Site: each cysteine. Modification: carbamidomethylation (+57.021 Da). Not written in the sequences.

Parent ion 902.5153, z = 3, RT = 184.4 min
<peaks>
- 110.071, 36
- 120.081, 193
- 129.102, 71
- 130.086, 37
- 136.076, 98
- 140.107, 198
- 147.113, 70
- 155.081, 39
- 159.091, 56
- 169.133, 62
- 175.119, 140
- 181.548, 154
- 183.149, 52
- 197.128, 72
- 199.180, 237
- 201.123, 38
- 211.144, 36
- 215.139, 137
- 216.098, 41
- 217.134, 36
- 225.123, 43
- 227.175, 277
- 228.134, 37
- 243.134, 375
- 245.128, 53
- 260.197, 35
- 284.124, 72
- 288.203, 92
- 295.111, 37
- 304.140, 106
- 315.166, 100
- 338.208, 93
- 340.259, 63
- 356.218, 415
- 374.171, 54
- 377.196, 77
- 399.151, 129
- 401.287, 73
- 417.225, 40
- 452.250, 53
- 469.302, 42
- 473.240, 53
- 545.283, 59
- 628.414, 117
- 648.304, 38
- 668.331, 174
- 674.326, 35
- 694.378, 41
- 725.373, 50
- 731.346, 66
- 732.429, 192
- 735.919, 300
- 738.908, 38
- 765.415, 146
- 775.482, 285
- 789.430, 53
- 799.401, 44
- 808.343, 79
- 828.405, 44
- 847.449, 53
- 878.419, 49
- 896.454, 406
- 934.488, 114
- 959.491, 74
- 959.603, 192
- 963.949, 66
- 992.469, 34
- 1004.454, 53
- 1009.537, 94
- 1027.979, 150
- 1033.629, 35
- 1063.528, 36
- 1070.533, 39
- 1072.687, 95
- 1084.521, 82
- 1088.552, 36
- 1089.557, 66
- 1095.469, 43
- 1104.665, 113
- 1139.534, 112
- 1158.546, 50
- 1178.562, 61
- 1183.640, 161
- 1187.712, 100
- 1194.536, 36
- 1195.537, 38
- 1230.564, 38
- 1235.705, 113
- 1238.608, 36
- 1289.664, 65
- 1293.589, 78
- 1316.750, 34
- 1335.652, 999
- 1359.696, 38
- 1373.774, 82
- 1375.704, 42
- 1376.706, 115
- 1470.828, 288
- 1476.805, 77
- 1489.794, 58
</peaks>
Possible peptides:
#1 IILPPEKELAMPGEDLK[Propionyl]FNLILR, probability 90%
Protein: Elongation factor Tu, mitochondrial (TUFM, P49411) | Species: Homo sapiens
Ions assigned:
  175.119 y1
  288.203 y2
  401.287 y3
  628.414 y5
  775.482 y6
  959.603 y7
  1072.687 y8
  1187.712 y9
  1316.750 y10
  1373.774 y11
  1470.828 y12
  735.919 y12++
  1183.640 y20++
  789.430 y20+++
  227.175 b2
  340.259 b3
  1033.629 b9
  1104.665 b10
  1235.705 b11
  199.180 a2
  284.124 int(PGE)
  399.151 int(PGED)
  452.250 int(PPEK)
  694.378 int(PPEKEL)
  120.081 immonium F

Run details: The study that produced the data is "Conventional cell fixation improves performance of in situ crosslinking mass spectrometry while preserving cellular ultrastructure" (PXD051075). Species in the dataset: Escherichia coli and Homo sapiens. Experimental condition: strain: A549; material: cells; treatment: 4% formaldehyde fixation; dose: 1 mM labeling reagent; time: 30 min labeling; medium: Ham's F-12K with 10% FBS. The enzyme used for digestion was trypsin. Instrument = Orbitrap Eclipse; fragmentation = HCD.